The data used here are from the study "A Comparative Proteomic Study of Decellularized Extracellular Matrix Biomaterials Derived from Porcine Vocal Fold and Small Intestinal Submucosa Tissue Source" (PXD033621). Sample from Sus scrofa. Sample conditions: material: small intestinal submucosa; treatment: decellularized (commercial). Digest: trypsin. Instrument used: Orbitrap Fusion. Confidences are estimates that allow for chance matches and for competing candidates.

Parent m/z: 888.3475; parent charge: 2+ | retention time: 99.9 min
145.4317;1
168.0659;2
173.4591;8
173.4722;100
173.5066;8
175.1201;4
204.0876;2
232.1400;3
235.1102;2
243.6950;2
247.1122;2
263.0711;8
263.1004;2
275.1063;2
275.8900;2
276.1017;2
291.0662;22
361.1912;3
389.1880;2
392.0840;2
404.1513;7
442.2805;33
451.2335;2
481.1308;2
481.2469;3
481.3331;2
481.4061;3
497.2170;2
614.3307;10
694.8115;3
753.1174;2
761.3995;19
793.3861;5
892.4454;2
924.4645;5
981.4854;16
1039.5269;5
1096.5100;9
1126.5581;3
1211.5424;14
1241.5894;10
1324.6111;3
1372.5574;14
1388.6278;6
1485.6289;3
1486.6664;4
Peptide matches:
1. C[+58.0055]ELC[+58.0055]DDGYFGDPLGR [very strong, 99%]
Modified residues: carboxymethylation on C1 and carboxymethylation on C4 | Elemental formula: C74H106N18O29S2 | Calculated mass: 1774.6815 Da | Stretches of unproven order: C1-E2, G10-D11, P12-L13
Marked peaks:
* 442.2805 = y4
* 291.0662 = b2
* 761.3995 = y7
* 981.4854 = y9
* 1372.5574 = y12
* 1211.5424 = y11
* 614.3307 = y6
* 1096.5100 = y10
* 263.0711 = a2
* 404.1513 = b3
* 924.4645 = y8
* 175.1201 = y1
* 1485.6289 = y13
* 232.1400 = y2
* 275.1063 = LC[+58.0055] internal
* 247.1122 = LC[+58.0055]-CO internal